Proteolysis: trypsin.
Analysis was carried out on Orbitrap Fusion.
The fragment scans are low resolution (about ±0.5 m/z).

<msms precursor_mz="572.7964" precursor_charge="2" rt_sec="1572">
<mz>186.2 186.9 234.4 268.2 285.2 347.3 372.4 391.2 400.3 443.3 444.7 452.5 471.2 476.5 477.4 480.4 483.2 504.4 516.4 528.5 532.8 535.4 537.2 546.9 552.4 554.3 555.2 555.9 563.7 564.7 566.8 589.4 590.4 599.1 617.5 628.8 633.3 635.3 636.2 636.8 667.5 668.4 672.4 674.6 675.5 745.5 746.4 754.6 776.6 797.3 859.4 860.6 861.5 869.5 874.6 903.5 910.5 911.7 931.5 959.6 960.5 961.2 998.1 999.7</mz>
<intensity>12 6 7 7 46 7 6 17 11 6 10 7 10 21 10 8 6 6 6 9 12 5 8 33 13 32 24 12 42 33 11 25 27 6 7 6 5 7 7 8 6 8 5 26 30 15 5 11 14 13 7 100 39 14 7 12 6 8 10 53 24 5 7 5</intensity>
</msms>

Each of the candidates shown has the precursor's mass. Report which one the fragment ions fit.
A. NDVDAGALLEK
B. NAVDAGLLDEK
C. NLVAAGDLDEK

It is B, NAVDAGLLDEK.

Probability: 0.99
Ion assignments: 860.6 [y_8]; 959.6 [y_9]; 285.2 [b_3]; 563.7 [precursor-H2O(2+)]; 861.5 [y_8 iso1]; 674.6 [y_6]; 960.5 [y_9 iso1]; 391.2 [y_3]; 745.5 [y_7]; 869.5 [b_9]; 186.2 [b_2]; 400.3 [b_4]; 754.6 [b_8]; 471.2 [b_5]; 480.4 [y_9(2+)]; 617.5 [y_5]; 268.2 [b_3-NH3]; 504.4 [y_4]; 372.4 [a_4]; 443.3 [a_5]; 746.4 [y_7 iso1]